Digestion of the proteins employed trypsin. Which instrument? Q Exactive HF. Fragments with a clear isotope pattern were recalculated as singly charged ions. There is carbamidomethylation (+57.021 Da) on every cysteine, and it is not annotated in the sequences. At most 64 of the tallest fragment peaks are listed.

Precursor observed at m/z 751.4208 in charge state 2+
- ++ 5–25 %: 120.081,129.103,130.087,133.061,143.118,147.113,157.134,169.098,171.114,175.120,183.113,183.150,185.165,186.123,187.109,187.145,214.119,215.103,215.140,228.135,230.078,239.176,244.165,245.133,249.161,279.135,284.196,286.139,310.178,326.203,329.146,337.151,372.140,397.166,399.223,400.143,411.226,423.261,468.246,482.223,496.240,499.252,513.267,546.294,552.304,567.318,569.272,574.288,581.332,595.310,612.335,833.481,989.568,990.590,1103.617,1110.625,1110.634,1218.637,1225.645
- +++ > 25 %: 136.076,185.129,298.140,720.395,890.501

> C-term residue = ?
It is lysine (K).

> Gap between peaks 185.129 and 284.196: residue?
With a residue mass of 99.068, valine (V) matches the gap of 99.067.

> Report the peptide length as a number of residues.
Its length is 14 residues.

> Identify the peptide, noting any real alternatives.
#1 LAVDNVGLPAELYK | 0.99

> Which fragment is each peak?
147.11 = y1 | 310.18 = y2 | 423.26 = y3 | 552.30 = y4 | 720.40 = y6 | 833.48 = y7 | 890.50 = y8 | 989.57 = y9 | 1103.62 = y10 | 1218.64 = y11 | 185.13 = b2 | 284.20 = b3 | 399.22 = b4 | 513.27 = b5 | 612.34 = b6 | 129.10 = y1-H2O | 130.09 = y1-NH3 | 496.24 = b5-NH3 | 595.31 = b6-NH3 | 157.13 = a2 | 143.12 = int. AV-CO | 169.10 = int. PA | 171.11 = int. AV | 186.12 = int. NV-CO | 187.11 = int. VD-CO | 214.12 = int. NV | 215.10 = int. VD | 230.08 = int. DN | 286.14 = int. AVD | 298.14 = int. PAE | 329.15 = int. VDN | 411.23 = int. LPAE | 574.29 = int. PAELY | 136.08 = Y immonium